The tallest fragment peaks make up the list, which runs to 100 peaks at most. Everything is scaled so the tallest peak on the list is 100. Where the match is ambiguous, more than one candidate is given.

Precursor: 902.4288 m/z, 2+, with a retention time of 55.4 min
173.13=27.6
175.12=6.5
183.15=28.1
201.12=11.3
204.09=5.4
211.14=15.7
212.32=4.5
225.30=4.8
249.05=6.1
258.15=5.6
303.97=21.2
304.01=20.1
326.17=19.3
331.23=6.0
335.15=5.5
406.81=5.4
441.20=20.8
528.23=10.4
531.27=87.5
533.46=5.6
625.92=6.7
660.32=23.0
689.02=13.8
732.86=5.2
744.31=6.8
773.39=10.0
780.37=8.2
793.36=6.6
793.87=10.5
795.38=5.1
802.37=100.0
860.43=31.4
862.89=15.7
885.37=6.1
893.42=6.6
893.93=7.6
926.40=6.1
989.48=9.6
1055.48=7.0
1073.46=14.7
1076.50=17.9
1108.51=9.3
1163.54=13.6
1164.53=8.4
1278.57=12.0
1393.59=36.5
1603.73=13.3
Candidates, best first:
  TVPIDDSSESLEPVC[Carbamidomethyl]R, probability 99%
Intensity explained: 73%
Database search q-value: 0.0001
Protein: Ubiquitin carboxyl-terminal hydrolase 16 (USP16, Q08DA3)
Residues: 10-25
Taxon: Bos taurus
Measured neutral mass: 1802.843 Da
Residues the ladder does not order: T1-V2, P3-I4, P13-V14
Fragment assignments: 175.12: y1, 335.15: y2, 531.27: y4, 660.32: y5, 773.39: y6, 860.43: y7, 989.48: y8, 1076.50: y9, 1163.54: y10, 1278.57: y11, 1393.59: y12, 1603.73: y14, 802.37: y14++, 201.12: b2, 793.36: y14-H2O++, 926.40: b9-H2O, 173.13: a2, 893.42: p-H2O++, 183.15: internal PI-CO, 211.14: internal PI, 326.17: internal PID, 441.20: internal PIDD, 528.23: internal PIDDS, 793.87: y14-H2O++ M+1

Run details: This one is from Bos taurus. Sample details: material: testes parenchyma. The digest was prepared with trypsin. The instrument in this experiment was Q Exactive; ions were fragmented by HCD.